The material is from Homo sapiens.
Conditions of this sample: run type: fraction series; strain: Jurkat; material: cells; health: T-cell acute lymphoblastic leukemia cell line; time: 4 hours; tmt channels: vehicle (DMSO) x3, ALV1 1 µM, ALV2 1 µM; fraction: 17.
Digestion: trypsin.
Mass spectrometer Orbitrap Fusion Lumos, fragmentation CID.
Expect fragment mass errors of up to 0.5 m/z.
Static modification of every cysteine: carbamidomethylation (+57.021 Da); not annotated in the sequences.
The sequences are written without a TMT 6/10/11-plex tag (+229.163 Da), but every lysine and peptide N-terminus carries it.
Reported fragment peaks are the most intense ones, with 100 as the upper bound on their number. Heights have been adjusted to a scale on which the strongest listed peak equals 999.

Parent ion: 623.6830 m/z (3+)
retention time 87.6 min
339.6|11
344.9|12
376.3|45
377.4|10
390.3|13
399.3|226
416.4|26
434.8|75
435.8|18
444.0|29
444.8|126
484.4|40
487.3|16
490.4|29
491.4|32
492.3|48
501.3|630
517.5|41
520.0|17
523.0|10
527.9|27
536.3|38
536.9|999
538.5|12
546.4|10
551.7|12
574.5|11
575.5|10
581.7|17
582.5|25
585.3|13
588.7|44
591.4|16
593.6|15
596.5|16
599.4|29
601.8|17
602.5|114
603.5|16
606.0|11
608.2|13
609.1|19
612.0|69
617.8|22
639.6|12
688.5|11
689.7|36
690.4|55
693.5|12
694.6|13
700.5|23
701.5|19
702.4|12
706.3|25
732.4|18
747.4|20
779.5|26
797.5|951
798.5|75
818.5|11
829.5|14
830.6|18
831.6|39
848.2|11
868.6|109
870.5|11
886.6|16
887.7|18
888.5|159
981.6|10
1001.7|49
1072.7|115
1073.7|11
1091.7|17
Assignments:
484.4,y4
599.4,y5
700.5,y6
797.5,y7
399.3,y7^2
868.6,y8
434.8,y8^2
491.4,y9^2
831.6,b6
888.5,b7
444.8,b7^2
1001.7,b8
501.3,b8^2
1072.7,b9
536.9,b9^2
582.5,y5-NH3
779.5,y7-H2O
492.3,b8-H2O^2
527.9,b9-H2O^2
798.5,y7 iso1
1073.7,b9 iso1
Rank 1: QTSGEVGLAPTDPVLR
Confidence: confident
Theoretical neutral mass: 1868.0206 Da
Mass error: +3.5 ppm
Matched intensity: 77%
Cleavages seen: 7 of 15
Protein: E3 ubiquitin-protein ligase RNF169 (RNF169, Q8NCN4)
Protein's organism: Homo sapiens
Residues the ladder does not order: Q1-V6, P13-R16